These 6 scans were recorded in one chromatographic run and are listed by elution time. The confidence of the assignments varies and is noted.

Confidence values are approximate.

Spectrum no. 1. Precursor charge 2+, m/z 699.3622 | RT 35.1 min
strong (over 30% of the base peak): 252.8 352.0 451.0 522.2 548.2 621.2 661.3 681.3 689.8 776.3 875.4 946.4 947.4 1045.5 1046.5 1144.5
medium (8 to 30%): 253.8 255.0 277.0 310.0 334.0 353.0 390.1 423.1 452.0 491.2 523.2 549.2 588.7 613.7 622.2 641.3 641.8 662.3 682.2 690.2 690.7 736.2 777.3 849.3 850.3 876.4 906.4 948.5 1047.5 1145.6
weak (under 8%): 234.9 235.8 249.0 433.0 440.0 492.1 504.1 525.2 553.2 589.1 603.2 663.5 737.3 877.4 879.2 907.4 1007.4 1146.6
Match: DHVVAVDIGTGSAR picked at isotope +1
Chance of being right: 99%
Competing matches: -
Explained intensity: 83%
Fragment annotation: 234.9 = b2-H2O, 252.8 = b2, 334.0 = b3-H2O, 352.0 = b3, 353.0 = b3 iso1, 390.1 = y4, 423.1 = a4, 433.0 = b4-H2O, 451.0 = b4, 452.0 = b4 iso1, 491.2 = y5, 492.1 = y5 iso1, 504.1 = b5-H2O, 522.2 = b5, 523.2 = b5 iso1, 548.2 = y6, 549.2 = y6 iso1, 603.2 = b6-H2O, 621.2 = b6, 622.2 = b6 iso1, 641.3 = y13 2+, 661.3 = y7, 662.3 = y7 iso1, 689.8 = precursor-H2O 2+, 736.2 = b7, 737.3 = b7 iso1, 776.3 = y8, 777.3 = y8 iso1, 849.3 = b8, 850.3 = b8 iso1, 875.4 = y9, 876.4 = y9 iso1, 906.4 = b9, 946.4 = y10, 947.4 = y10 iso1, 1007.4 = b10, 1045.5 = y11, 1046.5 = y11 iso1, 1144.5 = y12, 1145.6 = y12 iso1

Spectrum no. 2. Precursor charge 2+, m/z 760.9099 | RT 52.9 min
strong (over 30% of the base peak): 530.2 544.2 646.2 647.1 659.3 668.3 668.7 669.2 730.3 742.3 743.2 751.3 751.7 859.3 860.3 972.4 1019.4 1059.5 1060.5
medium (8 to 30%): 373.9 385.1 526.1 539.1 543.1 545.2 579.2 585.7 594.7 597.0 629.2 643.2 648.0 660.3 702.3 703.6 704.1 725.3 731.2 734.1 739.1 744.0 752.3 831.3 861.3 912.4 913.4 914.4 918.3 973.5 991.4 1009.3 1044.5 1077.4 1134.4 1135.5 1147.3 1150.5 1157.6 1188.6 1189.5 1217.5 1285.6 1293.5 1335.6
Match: ALFESIEADQIKR picked at isotope +1
Chance of being right: 99%
Competing matches: -
Explained intensity: 43%
Fragment annotation: 530.2 = b5-H2O or y9 2+, 544.2 = y4, 545.2 = y4 iso1, 594.7 = y10 2+, 643.2 = b6-H2O, 659.3 = y5, 660.3 = y5 iso1, 668.7 = y11 2+, 730.3 = y6, 731.2 = y6 iso1, 751.3 = precursor-H2O 2+, 859.3 = y7, 860.3 = y7 iso1, 972.4 = y8, 973.5 = y8 iso1, 1059.5 = y9, 1060.5 = y9 iso1, 1188.6 = y10, 1189.5 = y10 iso1, 1217.5 = b11, 1335.6 = y11

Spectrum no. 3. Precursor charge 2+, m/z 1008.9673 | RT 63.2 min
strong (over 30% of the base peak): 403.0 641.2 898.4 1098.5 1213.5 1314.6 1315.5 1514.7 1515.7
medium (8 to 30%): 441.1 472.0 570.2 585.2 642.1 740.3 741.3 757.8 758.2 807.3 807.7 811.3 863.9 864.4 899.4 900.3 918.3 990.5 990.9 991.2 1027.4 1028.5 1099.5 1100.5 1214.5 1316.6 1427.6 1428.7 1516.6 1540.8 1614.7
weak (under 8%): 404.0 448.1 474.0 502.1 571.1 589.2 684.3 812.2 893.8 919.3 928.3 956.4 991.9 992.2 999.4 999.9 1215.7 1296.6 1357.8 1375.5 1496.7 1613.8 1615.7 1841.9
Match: C(cam)ELVSITDAESAVAEHER picked at isotope +1
Chance of being right: 99%
Competing matches: -
Explained intensity: 77%
Fragment annotation: 403.0 = b3, 404.0 = b3 iso1, 441.1 = y3, 502.1 = b4, 570.2 = y4, 589.2 = b5, 641.2 = y5, 642.1 = y5 iso1, 684.3 = b6-H2O, 740.3 = y6, 741.3 = y6 iso1, 757.8 = y14 2+, 807.3 = y15 2+, 811.3 = y7, 812.2 = y7 iso1, 863.9 = y16 2+, 898.4 = y8, 899.4 = y8 iso1, 918.3 = b8, 919.3 = b8 iso1, 928.3 = y17 2+, 999.4 = precursor-H2O 2+, 1027.4 = y9, 1028.5 = y9 iso1, 1098.5 = y10, 1099.5 = y10 iso1, 1213.5 = y11, 1214.5 = y11 iso1, 1296.6 = y12-H2O, 1314.6 = y12, 1315.5 = y12 iso1, 1375.5 = b13, 1427.6 = y13, 1428.7 = y13 iso1, 1496.7 = y14-H2O, 1514.7 = y14, 1515.7 = y14 iso1, 1613.8 = y15, 1841.9 = b17

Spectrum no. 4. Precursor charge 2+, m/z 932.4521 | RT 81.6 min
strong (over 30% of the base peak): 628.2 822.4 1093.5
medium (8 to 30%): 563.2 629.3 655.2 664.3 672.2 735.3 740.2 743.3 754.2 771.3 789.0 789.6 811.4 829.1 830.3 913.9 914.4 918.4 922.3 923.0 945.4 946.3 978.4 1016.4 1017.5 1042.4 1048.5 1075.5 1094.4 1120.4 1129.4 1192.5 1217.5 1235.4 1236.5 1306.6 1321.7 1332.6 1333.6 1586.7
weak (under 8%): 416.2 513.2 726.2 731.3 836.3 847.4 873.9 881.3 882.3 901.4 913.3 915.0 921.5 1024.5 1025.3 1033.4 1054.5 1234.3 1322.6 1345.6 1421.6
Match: IDVDDNVN(deam)GVSATFGALR
Chance of being right: 98%
Competing matches: -
Error: -6.1 ppm; Explained intensity: 43%
Fragment annotation: 416.2 = y4, 563.2 = y5, 655.2 = b6-NH3, 664.3 = y6, 672.2 = b6, 735.3 = y7, 743.3 = a7, 754.2 = b7-NH3, 771.3 = b7, 822.4 = y8, 921.5 = y9, 978.4 = y10, 1024.5 = b10-H2O, 1025.3 = b10-NH3, 1042.4 = b10, 1075.5 = y11-H2O, 1093.5 = y11, 1094.4 = y11 iso1, 1129.4 = b11, 1192.5 = y12, 1306.6 = y13, 1421.6 = y14

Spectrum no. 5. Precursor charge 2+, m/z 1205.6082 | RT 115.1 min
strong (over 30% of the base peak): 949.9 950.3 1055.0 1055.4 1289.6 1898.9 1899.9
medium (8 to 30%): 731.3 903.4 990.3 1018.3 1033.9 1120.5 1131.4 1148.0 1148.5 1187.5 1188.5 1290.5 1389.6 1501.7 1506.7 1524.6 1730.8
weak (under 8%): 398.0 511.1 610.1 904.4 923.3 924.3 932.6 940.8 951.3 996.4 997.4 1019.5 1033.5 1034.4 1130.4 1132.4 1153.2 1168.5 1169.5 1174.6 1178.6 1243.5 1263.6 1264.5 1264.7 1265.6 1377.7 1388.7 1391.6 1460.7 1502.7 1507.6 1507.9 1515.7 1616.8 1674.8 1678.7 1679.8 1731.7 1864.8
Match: NWPIPAGGDLVSALDGDWGIVEK picked at isotope +1
Chance of being right: 50%
Competing matches: NWPLPAGGDLVSALDGDWGIVEK picked at isotope +1, 50%
Fragment annotation (top candidate): 398.0 = b3, 511.1 = b4, 731.3 = y6, 903.4 = y8, 904.4 = y8 iso1, 950.3 = y19 2+, 1018.3 = y9, 1019.5 = y9 iso1, 1055.0 = y21 2+, 1120.5 = b11, 1131.4 = y10, 1132.4 = y10 iso1, 1148.0 = y22 2+, 1289.6 = y12, 1290.5 = y12 iso1, 1388.7 = y13, 1391.6 = b14, 1501.7 = y14, 1502.7 = y14 iso1, 1506.7 = b15, 1507.6 = b15 iso1, 1616.8 = y15, 1678.7 = b17, 1679.8 = b17 iso1, 1730.8 = y17, 1731.7 = y17 iso1, 1864.8 = b18, 1898.9 = y19, 1899.9 = y19 iso1

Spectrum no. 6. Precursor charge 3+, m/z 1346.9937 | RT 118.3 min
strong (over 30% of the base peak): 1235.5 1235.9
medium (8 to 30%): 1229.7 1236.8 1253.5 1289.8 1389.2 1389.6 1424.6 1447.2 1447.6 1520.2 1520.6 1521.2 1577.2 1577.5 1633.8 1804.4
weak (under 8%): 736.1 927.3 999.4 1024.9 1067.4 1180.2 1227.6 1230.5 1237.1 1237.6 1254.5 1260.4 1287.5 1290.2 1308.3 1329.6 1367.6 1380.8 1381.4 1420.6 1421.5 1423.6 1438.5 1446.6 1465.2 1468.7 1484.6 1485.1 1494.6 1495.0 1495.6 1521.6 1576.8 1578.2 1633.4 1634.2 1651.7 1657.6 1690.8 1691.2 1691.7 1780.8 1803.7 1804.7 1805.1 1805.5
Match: IGYPPEDIIFDPNIFAVATGIEEHNNYGVDFIEATR picked at isotope +2
Chance of being right: 40%
Competing matches: IGYPPEDIIFDPNIFAVATGIEEHNN(deam)YGVDFIEATR picked at isotope +1, 10%; IGYPPEDIIFDPNIFAVATGIEEHN(deam)NYGVDFIEATR picked at isotope +1, 5%
Fragment annotation (top candidate): 1235.5 = y33 3+, 1289.8 = y34 3+, 1389.6 = y25 2+, 1520.2 = y27 2+, 1577.2 = y28 2+, 1633.8 = y29 2+, 1690.8 = y30 2+, 1804.4 = y32 2+

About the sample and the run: Taxon: Rhizobium cf. leguminosarum. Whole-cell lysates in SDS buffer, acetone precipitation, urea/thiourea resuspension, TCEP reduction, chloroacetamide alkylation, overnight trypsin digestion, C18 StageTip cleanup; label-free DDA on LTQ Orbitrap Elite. Recorded for this sample: material: whole cell lysate; treatment: sulfoquinovose. Peptides were generated by digestion with trypsin. MS/MS on LTQ Orbitrap Elite, fragmentation by CID. The fragment scans are low resolution (about ±0.5 m/z).